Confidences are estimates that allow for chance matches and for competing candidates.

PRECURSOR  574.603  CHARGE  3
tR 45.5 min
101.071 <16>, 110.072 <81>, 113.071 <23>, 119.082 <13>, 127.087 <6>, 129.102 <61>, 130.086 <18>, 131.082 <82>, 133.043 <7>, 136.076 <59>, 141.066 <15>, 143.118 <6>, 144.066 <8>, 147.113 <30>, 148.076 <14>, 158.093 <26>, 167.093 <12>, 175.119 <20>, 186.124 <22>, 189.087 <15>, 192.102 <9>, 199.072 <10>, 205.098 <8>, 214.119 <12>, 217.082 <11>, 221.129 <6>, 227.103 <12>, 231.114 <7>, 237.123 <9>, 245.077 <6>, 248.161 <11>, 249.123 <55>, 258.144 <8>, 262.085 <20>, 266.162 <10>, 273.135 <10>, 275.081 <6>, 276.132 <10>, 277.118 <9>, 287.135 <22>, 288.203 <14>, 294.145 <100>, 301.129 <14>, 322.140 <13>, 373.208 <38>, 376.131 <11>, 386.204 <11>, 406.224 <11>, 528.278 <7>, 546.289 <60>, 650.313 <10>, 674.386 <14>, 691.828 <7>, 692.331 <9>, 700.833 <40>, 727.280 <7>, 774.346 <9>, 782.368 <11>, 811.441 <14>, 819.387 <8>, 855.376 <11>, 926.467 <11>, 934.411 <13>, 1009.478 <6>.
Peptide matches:
1) (+57.02)-TYTC(+57.02)NVDHKPSNTK: moderate
Labelled peaks:
294.145,a2
131.082,a1
110.072,immonium H
129.102,y1-18
546.289,y5
136.076,immonium Y
700.833,y12^2
147.113,y1
186.124,NV-28 internal
262.085,TC(+57.02) internal
130.086,y1-17
811.441,y7
674.386,y6
322.140,b2
214.119,NV internal
782.368,y13^2
406.224,y7^2
248.161,y2
926.467,y8
376.131,TC(+57.02)N internal
650.313,y11^2
266.162,HK internal
692.331,y12-18^2 iso1
691.828,y12-18^2
528.278,y5-18
133.043,immonium C(cam)
275.081,C(+57.02)N internal

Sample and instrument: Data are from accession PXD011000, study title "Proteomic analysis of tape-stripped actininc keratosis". Origin (species): Homo sapiens. Experimental condition: material: skin stratum corneum (tape strip); clinical group: actinic keratosis lesion. Protein cleavage by trypsin. Acquisition: HCD on Q Exactive.